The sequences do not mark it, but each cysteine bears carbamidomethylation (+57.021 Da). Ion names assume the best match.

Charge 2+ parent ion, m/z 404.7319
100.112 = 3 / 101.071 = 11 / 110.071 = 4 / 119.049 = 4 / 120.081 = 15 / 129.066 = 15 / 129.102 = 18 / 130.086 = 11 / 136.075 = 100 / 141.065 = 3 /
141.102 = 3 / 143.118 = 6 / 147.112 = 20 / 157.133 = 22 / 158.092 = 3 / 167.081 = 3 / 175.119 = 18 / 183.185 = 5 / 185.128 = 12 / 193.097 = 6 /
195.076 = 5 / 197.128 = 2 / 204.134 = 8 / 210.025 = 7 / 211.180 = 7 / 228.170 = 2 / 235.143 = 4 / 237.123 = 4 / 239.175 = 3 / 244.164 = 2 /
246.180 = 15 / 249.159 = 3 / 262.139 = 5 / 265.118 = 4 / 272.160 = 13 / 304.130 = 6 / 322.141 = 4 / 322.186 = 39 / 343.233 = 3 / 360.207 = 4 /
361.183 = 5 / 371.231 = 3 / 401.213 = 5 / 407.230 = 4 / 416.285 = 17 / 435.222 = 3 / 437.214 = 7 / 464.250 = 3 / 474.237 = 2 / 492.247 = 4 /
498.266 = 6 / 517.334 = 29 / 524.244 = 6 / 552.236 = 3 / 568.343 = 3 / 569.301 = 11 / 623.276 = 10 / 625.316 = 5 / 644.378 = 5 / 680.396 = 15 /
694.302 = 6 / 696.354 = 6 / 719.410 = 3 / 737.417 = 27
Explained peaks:
101.071,a2
129.066,b2
129.102,y1-H2O
130.086,y1-NH3
136.075,immonium Y
147.112,y1
228.170,y2-H2O
237.123,YT-CO internal
246.180,y2
265.118,YT internal
272.160,TGL internal
304.130,GYT-H2O internal
322.141,GYT internal
360.207,y7-H2O 2+
416.285,y4
435.222,YTGL internal
517.334,y5
680.396,y6
719.410,y7-H2O
737.417,y7
Candidate: AGYTGLVK (prob. 99%)
Share of listed intensity explained: 53%
Backbone bonds with an ion: 6 of 7
Taxon: Dictyostelium discoideum

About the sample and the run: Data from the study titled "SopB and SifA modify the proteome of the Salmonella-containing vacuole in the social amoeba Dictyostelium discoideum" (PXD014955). Species in the dataset: Dictyostelium discoideum and Salmonella enterica subsp. enterica serovar Typhimurium str. 14028S. Sample details: fraction: gel slice 6. The peptides result from digestion with trypsin. Spectra were acquired by HCD fragmentation; the instrument was Q Exactive.